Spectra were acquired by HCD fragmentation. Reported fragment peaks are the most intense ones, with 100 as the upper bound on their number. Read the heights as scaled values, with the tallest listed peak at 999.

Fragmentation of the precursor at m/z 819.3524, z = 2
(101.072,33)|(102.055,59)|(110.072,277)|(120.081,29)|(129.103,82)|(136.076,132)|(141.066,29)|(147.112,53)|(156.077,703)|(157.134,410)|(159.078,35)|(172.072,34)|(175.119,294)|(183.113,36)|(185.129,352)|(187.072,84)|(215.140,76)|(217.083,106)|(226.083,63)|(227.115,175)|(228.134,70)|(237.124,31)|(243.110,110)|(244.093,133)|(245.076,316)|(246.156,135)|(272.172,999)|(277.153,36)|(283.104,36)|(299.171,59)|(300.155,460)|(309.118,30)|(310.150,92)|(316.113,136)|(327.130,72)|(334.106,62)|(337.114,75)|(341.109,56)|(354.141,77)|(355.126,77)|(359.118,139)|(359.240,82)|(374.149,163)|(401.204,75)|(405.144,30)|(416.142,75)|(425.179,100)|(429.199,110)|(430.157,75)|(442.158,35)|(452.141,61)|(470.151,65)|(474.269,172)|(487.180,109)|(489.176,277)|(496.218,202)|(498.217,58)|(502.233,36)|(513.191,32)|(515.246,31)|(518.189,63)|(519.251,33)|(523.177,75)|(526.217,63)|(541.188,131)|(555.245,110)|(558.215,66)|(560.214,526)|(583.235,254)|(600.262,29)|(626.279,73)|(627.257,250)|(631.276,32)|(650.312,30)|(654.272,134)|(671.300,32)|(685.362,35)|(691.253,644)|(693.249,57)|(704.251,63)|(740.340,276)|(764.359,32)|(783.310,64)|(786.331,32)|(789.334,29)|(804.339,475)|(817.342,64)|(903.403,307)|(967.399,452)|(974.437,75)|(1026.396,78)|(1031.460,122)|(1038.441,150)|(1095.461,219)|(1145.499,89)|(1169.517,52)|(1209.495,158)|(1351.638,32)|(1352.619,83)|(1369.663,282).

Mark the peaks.
y1 +H at 156.077, y2 +A at 227.115, y3 +M[+15.9949] at 374.149, y4 +D at 489.176, y5 +A at 560.214, y6 +M at 691.253, y7 +L at 804.339, y8 +Y at 967.399, y9 +A at 1038.441, y10 +G at 1095.461, y11 +N at 1209.495, b2 +IA at 185.129, b3 +D at 300.155, b4 +E at 429.199, b6 +NG at 600.262, b7 +A at 671.300, y3-CH4SO at 310.150, y4-CH4SO at 425.179, y5-CH4SO at 496.218, y6-CH4SO at 627.257, y7-CH4SO at 740.340, y7-H2O at 786.331, y8-CH4SO at 903.403, y9-CH4SO at 974.437, y10-CH4SO at 1031.460, y11-CH4SO at 1145.499, b5-NH3 at 526.217, b6-NH3 at 583.235, b7-NH3 at 654.272, b8-NH3 at 817.342, a2 at 157.134, a4 at 401.204, internal AD-CO at 159.078, internal NG at 172.072, internal AD at 187.072, internal DE-CO at 217.083, internal EN-H2O at 226.083, internal NGA at 243.110, internal EN at 244.093, internal DE at 245.076, internal YL at 277.153, internal ADE at 316.113, internal ADM[+15.9949] at 334.106, internal DEN-H2O at 341.109, internal DEN at 359.118, internal ADM[+15.9949]A at 405.144, internal DENG at 416.142, internal ADEN at 430.157, immonium E at 102.055, immonium H at 110.072, immonium Y at 136.076

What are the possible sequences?
IADENGAYLMADM[+15.9949]AH
Certainty: confident, 99%

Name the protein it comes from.
Serine hydroxymethyltransferase, cytosolic (SHMT1, P34896), residues 217 to 231.